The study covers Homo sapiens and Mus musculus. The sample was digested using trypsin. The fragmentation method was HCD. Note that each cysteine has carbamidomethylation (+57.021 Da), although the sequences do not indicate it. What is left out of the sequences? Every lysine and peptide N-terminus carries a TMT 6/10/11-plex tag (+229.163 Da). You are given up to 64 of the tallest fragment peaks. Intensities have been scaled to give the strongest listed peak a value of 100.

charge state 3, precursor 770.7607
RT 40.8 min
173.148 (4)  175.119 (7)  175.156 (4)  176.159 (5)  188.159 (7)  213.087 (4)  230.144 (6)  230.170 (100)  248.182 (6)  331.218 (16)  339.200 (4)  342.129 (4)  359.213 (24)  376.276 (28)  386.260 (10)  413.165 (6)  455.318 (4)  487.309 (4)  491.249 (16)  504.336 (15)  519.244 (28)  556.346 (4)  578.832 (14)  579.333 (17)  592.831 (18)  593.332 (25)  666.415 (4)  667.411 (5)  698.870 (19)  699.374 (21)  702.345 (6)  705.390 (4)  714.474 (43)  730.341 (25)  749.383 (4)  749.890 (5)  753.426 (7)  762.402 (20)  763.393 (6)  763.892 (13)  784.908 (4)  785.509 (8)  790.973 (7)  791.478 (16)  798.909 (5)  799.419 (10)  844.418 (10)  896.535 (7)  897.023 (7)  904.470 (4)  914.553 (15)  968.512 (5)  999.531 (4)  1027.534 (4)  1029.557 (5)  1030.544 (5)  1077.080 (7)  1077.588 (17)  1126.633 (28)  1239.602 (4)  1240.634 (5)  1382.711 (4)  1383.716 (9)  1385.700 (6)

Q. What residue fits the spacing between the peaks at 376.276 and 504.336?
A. Gap: 128.060 | Match: glutamine (Q) | Residue mass: 128.059

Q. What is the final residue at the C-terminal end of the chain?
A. Lysine, K.

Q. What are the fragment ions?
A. internal-PD 213.087 | cleaved tag 230.170 | a1 331.218 | internal-PDE 342.129 | b1 359.213 | y1 376.276 | internal-PDEA 413.165 | internal-PK 455.318 | y2-17 487.309 | a2 491.249 | y2 504.336 | b2 519.244 | b6^2+ 592.831 | b6^2+ isotope 593.332 | internal-PNPK 666.415 | b8^2+ 698.870 | b8^2+ isotope 699.374 | a4 702.345 | y4 714.474 | b4 730.341 | b9^2+ 763.393 | y5 785.509 | y10^2+ 790.973 | b10^2+ 798.909 | y6 914.553 | y8 1126.633

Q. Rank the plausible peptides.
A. ECPNPKPDEAPLQK
Confidence: 0.99

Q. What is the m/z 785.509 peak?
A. The signal at m/z 785.509 corresponds to y5, namely the last 5 residues (APLQK), charge 1+.